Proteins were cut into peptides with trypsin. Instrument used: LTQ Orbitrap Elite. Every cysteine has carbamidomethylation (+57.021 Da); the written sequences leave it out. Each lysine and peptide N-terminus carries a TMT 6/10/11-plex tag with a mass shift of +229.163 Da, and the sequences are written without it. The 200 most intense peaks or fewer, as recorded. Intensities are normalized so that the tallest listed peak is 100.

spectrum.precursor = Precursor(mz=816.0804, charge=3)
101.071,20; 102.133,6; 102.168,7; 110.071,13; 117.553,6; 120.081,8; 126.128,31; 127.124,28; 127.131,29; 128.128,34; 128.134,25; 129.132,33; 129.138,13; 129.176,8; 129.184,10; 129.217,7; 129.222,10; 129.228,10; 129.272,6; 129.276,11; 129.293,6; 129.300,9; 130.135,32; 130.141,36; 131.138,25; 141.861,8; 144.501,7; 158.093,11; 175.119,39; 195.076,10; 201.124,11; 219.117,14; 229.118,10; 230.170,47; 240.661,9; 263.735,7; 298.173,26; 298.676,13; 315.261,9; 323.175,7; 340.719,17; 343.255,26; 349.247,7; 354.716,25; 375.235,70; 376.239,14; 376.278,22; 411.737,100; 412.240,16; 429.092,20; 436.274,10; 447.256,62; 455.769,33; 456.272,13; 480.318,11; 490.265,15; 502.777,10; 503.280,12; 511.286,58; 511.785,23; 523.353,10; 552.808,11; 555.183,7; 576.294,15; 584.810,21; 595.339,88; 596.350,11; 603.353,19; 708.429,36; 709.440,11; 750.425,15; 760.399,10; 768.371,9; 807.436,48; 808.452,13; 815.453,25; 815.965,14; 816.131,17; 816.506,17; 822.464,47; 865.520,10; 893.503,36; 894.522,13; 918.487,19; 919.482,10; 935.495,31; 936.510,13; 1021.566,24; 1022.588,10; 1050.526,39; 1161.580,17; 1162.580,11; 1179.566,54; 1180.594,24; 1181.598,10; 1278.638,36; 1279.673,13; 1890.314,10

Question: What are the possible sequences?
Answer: LHDINAQM[Oxidation]VEDQGFLDSLR
Conf.: 0.99

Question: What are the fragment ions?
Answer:
101.071 Imm-Q
110.071 Imm-H
120.081 Imm-F
126.128 reporter ion
127.124 reporter ion
127.131 reporter ion
128.128 reporter ion
128.134 reporter ion
129.132 reporter ion
129.138 reporter ion
130.135 reporter ion
130.141 reporter ion
131.138 reporter ion
158.093 y1-NH3
175.119 y1
201.124 SL internal
229.118 DI internal
230.170 intact tag
240.661 b2^2
298.173 b3^2
298.676 b3^2 13C
315.261 a1
343.255 b1
354.716 b4^2
375.235 y3
376.239 y3 13C
411.737 b5^2
412.240 b5^2 13C
447.256 b6^2
480.318 b2
490.265 y4
502.777 b7-NH3^2
503.280 b7-NH3^2 13C
511.286 b7^2
511.785 b7^2 13C
576.294 b8-NH3^2
584.810 b8^2
595.339 b3
603.353 y5
708.429 b4
750.425 y6
768.371 y13-H2O^2
807.436 y7
822.464 b5
893.503 b6
935.495 y8
1021.566 b7
1050.526 y9
1179.566 y10
1278.638 y11

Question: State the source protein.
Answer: AP-2 complex subunit beta (Ap2b1, P62944), residues 148 to 166.

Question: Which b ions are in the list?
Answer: b1, b2, b3, b4, b5, b6, b7 and b8.